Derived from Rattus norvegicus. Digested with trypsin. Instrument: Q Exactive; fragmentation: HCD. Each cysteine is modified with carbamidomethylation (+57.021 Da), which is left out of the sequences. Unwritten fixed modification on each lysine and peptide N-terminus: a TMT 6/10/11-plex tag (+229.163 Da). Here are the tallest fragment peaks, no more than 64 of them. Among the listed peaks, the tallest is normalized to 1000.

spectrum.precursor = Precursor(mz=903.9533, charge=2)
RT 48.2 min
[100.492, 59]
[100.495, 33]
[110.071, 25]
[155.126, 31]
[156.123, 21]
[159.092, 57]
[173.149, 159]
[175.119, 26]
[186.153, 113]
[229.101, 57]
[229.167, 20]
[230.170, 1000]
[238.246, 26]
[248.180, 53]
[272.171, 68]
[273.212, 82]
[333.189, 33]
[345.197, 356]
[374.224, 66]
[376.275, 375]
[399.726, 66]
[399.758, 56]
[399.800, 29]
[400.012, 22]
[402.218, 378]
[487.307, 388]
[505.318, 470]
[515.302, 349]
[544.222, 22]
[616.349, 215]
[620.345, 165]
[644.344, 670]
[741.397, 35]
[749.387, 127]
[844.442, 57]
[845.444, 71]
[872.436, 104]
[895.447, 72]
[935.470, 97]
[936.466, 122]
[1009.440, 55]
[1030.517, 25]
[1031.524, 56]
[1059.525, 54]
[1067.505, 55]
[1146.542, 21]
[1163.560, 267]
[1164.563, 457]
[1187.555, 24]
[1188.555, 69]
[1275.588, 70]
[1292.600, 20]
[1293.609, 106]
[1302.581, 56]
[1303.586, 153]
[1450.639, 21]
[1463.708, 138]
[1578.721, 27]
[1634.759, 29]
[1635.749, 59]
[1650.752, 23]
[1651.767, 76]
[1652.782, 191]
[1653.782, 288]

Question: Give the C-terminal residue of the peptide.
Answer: That is lysine (K).

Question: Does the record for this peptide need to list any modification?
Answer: Nope.

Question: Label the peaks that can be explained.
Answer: 159.092: Imm-W; 229.101: int(PM); 230.170: whole tag; 345.197: b1; 374.224: a2; 376.275: y1; 402.218: b2; 487.307: a3; 505.318: y2; 515.302: b3; 544.222: int(EPMW); 616.349: a4; 620.345: y3; 644.344: b4; 741.397: b5; 749.387: y4; 844.442: a6; 872.436: b6; 935.470: y5; 1146.542: y7-NH3; 1163.560: y7; 1187.555: b8; 1292.600: y8; 1302.581: b9

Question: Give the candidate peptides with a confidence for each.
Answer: DGIEPMWEDEK
P(correct): 99%

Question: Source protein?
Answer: Eukaryotic translation initiation factor 4E (Eif4e, P63074), residues 96 to 106 (other genes whose proteins hold it: 1).

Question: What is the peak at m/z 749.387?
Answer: m/z 749.387 represents y4, namely the last 4 residues (EDEK), charge 1+.